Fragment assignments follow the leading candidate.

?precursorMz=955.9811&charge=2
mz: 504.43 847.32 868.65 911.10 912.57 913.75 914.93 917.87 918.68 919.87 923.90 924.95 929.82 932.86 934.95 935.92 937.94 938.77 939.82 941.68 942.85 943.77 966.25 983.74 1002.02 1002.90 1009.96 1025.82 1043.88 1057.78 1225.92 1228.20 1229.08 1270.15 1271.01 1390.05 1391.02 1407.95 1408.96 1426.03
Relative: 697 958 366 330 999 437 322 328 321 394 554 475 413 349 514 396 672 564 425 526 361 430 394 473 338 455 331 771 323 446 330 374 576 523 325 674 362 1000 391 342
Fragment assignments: 1407.95 -> b14; 912.57 -> y8; 1025.82 -> y9; 504.43 -> y4; 913.75 -> y8 isotope; 1408.96 -> b14 isotope; 1225.92 -> y11
Candidate sequences:
1) ASDLDIATVLGM[Oxidation]GFPPYK [tentative]
Precursor neutral mass: 1909.948 Da

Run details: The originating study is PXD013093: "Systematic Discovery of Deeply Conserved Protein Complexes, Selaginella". Taxonomy: Selaginella moellendorffii. Co-fractionation mass spectrometry of a native protein extract from the spike moss Selaginella moellendorffii to discover conserved protein complexes. One extract from green tissue was separated by size exclusion chromatography and by a triple-column ion exchange series, and each fraction was analysed by LC-MS/MS. Proteolysis was carried out with trypsin. For these measurements the instrument was Orbitrap Fusion Lumos. Fragment tolerance: 0.5 m/z.